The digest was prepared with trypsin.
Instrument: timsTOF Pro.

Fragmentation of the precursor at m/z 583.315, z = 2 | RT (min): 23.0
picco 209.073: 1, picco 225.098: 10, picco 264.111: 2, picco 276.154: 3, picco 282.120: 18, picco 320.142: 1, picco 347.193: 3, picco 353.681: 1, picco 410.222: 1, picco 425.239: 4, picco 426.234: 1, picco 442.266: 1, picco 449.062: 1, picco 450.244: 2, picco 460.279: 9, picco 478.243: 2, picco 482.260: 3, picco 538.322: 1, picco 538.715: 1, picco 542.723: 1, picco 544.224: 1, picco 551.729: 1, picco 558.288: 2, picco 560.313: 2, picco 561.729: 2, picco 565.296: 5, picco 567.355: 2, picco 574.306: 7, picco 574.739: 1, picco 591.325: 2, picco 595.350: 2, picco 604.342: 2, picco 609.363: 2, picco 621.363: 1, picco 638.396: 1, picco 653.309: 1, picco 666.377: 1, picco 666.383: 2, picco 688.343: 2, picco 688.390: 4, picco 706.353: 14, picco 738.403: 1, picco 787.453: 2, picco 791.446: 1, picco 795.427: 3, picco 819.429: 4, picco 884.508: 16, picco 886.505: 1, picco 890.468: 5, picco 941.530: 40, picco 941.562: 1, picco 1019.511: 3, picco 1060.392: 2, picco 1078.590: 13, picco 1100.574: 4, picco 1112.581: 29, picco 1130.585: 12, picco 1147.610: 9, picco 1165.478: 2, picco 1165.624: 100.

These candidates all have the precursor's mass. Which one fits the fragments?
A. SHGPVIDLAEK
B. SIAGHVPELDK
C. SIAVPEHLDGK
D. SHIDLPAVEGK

Choice A (SHGPVIDLAEK).

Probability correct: 99%
Annotation: b2 (225.10), b3-H2O (264.11), y2 (276.15), b3 (282.12), y3 (347.19), b7²⁺ (353.68), b8²⁺ (410.22), int. PVID (425.24), y4-H2O (442.27), a5 (450.24), y4 (460.28), b5 (478.24), int. PVIDL (538.32), parent-H2O²⁺ (574.31), b6 (591.33), int. PVIDLA (609.36), b7-H2O (688.34), y6 (688.39), b7 (706.35), y7 (787.45), a8 (791.45), b8 (819.43), y8 (884.51), b9 (890.47), y9 (941.53), b10 (1019.51), y10 (1078.59), parent (1165.62)